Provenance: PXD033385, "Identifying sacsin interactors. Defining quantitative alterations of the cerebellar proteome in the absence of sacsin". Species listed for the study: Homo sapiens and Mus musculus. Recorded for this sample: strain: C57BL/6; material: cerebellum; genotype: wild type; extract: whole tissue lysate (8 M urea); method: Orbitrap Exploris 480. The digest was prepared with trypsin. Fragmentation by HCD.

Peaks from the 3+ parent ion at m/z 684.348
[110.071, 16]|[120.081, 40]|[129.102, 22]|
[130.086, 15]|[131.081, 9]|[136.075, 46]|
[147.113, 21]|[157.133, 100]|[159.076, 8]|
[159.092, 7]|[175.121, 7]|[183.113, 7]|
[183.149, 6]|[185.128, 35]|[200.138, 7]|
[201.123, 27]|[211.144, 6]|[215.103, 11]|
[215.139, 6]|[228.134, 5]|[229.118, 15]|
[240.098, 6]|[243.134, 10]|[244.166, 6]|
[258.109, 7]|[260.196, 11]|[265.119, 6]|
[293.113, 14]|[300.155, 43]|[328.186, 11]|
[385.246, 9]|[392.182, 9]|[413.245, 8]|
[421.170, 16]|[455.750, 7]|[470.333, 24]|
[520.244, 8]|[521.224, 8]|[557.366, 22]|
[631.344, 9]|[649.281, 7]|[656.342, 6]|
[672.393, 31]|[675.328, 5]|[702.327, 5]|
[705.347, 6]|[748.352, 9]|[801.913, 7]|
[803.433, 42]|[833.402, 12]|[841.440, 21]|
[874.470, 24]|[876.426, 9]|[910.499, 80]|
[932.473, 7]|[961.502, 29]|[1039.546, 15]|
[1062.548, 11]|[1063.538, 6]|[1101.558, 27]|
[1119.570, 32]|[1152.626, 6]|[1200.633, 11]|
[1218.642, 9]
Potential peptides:
1) AIDIYEQVGTSAMDSPLLK, near certain
Modified residues: none | Calculated monoisotopic mass: 2050.0293 Da | Bond coverage: 14 of 18 | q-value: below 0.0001 | From protein: Alpha-soluble NSF attachment protein (Napa, Q9DB05) | Neutral mass: 2050.022 Da
Interpreted peaks: 147.113 is y1, 260.196 is y2, 470.333 is y4, 557.366 is y5, 672.393 is y6, 803.433 is y7, 874.470 is y8, 961.502 is y9, 1062.548 is y10, 1119.570 is y11, 1218.642 is y12, 185.128 is b2, 300.155 is b3, 705.347 is b6, 833.402 is b7, 932.473 is b8, 129.102 is y1-H2O, 130.086 is y1-NH3, 328.186 is y6-NH3++, 1101.558 is y11-H2O, 1200.633 is y12-H2O, 157.133 is a2, 131.081 is int(GT-CO), 159.076 is int(GT), 183.149 is int(PL-CO), 200.138 is int(QV-CO), 201.123 is int(ID-CO), 211.144 is int(PL), 228.134 is int(QV), 229.118 is int(ID), 240.098 is int(EQ-H2O), 258.109 is int(EQ), 265.119 is int(YE-CO), 293.113 is int(YE), 392.182 is int(DIY), 421.170 is int(YEQ), 521.224 is int(DIYE), 136.075 is Y immonium